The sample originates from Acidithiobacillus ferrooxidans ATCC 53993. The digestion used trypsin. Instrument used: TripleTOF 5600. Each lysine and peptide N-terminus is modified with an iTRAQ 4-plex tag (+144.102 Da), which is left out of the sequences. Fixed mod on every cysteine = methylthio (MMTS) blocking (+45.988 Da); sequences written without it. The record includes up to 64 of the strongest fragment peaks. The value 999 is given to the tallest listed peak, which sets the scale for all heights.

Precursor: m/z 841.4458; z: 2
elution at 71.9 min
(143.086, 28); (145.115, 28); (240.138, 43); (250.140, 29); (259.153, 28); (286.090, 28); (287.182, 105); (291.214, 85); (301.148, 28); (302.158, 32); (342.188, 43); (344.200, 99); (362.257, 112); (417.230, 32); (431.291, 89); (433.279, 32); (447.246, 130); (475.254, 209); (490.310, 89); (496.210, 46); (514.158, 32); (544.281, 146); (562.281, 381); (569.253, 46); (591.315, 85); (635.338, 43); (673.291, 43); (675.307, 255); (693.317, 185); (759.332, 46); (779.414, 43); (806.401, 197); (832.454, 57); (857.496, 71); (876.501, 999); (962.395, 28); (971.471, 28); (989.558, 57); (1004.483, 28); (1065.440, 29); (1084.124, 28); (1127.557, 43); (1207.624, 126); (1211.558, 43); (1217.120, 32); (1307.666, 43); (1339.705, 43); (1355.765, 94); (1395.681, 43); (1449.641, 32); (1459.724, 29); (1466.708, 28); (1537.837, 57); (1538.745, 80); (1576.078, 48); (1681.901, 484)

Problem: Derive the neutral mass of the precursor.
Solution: By the relation M = (m/z − 1.00728) × 2, M is 1680.877 Da.

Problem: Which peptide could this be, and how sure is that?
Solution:
* AAGMSMIPTSTGAAK [0.99]

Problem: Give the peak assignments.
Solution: 876.501 y8; 562.281 b5; 675.307 b6-H2O; 475.254 b4; 806.401 b7; 693.317 b6; 447.246 a4; 1207.624 y11; 362.257 y2; 287.182 b2; 344.200 b3; 490.310 y4; 291.214 y1; 832.454 precursor-H2O(2+); 989.558 y9; 301.148 int(TGAA); 1004.483 b9

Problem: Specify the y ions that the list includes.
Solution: y1, y2, y4, y8, y9 and y11.

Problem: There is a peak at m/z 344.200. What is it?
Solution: What appears at m/z 344.200 is b3, namely the first 3 residues (AAG), charge 1+.

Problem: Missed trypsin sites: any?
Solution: Zero.

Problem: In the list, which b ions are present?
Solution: b2, b3, b4, b5, b6, b7 and b9.